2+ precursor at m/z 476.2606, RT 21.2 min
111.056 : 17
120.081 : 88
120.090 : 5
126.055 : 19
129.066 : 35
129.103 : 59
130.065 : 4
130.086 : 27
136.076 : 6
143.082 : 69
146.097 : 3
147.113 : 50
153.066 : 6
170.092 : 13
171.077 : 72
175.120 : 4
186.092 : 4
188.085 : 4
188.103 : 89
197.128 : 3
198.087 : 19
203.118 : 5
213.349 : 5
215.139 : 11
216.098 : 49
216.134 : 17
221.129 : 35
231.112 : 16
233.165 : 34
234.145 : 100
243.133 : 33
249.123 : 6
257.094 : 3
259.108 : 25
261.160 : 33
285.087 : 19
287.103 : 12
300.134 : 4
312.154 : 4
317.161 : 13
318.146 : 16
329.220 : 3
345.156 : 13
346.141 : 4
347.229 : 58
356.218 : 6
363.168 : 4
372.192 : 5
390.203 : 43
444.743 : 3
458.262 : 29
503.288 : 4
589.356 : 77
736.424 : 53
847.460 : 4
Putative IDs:
- NTFIELSK | very strong
Mods: none
Theoretical neutral mass: 950.5073 Da
Precursor error: -0.7 ppm
Bonds covered: 5 of 7
Source protein: Scleritin (I1VRM5)
Precursor neutral mass: 950.507 Da
Peptide ends: one end was not made by the enzyme
Ions assigned: {"147.11": "y1", "234.15": "y2", "347.23": "y3", "589.36": "y5", "736.42": "y6", "216.10": "b2", "363.17": "b3", "129.10": "y1-H2O", "130.09": "y1-NH3", "216.13": "y2-H2O", "329.22": "y3-H2O", "458.26": "y4-H2O", "198.09": "b2-H2O", "345.16": "b3-H2O", "346.14": "b3-NH3", "188.10": "a2", "215.14": "internal IE-CO", "221.13": "internal TF-CO", "231.11": "internal TF-H2O", "233.17": "internal FI-CO", "243.13": "internal IE", "249.12": "internal TF", "261.16": "internal FI", "356.22": "internal IEL", "372.19": "internal FIE-H2O", "390.20": "internal FIE", "503.29": "internal FIEL", "120.08": "immonium F"}

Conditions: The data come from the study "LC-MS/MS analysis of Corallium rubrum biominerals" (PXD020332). Organism of origin: Corallium rubrum. Sample conditions: material: axial skeleton; extract: soluble organic matrix (acetic acid soluble); setting: aquarium-cultured colonies, 18 °C seawater. Proteolysis was carried out with trypsin. These spectra were measured on Q Exactive HF.